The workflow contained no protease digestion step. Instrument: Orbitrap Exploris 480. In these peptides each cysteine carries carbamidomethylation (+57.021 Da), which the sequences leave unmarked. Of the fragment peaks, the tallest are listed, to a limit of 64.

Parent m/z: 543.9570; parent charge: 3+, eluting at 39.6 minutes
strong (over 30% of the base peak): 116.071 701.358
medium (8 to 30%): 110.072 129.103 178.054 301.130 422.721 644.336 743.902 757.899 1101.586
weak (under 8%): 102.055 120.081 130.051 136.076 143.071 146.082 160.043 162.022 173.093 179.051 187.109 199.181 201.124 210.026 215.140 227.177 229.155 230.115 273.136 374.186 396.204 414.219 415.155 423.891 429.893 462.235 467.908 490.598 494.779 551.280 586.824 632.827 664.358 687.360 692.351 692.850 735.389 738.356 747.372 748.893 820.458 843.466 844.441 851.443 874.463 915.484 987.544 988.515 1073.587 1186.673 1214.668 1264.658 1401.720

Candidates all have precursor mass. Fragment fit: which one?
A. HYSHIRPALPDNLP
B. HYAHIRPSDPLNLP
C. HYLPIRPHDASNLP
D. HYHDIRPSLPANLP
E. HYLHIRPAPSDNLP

E: HYLHIRPAPSDNLP. Matched ions (b and y): 8 for A, 7 for B, 8 for C, 7 for D and 12 for E.

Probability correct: 99%
Identified fragments:
* 110.072 = imm(H)
* 116.071 = y1
* 136.076 = imm(Y)
* 229.155 = y2
* 273.136 = a2
* 301.130 = b2
* 396.204 = b3-H2O
* 414.219 = b3
* 494.779 = b8++
* 551.280 = b4
* 586.824 = b10++
* 644.336 = b11++
* 664.358 = b5
* 692.351 = b12-H2O++
* 692.850 = b12-NH3++
* 701.358 = b12++
* 748.893 = b13-H2O++
* 757.899 = b13++
* 820.458 = b6